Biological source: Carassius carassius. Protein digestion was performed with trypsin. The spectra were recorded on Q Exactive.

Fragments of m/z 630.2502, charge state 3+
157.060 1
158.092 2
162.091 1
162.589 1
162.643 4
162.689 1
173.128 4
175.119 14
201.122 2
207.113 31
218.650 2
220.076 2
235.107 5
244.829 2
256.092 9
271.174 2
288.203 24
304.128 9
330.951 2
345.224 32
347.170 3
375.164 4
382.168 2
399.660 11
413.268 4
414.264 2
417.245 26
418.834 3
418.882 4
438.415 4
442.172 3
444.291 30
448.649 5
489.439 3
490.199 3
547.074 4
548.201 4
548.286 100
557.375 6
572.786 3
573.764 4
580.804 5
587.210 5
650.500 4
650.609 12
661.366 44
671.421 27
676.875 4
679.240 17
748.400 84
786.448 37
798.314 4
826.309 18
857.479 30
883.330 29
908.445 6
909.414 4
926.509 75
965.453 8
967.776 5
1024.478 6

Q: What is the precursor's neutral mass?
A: 1887.729 Da, i.e. (m/z − 1.00728) × 3.

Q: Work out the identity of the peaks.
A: 158.092 y1-17 | 173.128 int. SL-28 | 175.119 y1 | 201.122 int. SL | 271.174 y2-17 | 288.203 y2 | 417.245 y3 | 442.172 b9-98(2+) | 548.286 y4 | 661.366 y5 | 679.240 b7-98 | 748.400 y6 | 826.309 b8-98 | 883.330 b9-98 | 965.453 y8

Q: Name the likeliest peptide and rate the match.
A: DS[Phospho]NHEGGFGC[Carbamidomethyl]SLMELR
Certainty: 0.99
Could also be: -

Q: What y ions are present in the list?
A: y1, y2, y3, y4, y5, y6 and y8.

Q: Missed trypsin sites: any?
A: The peptide contains none.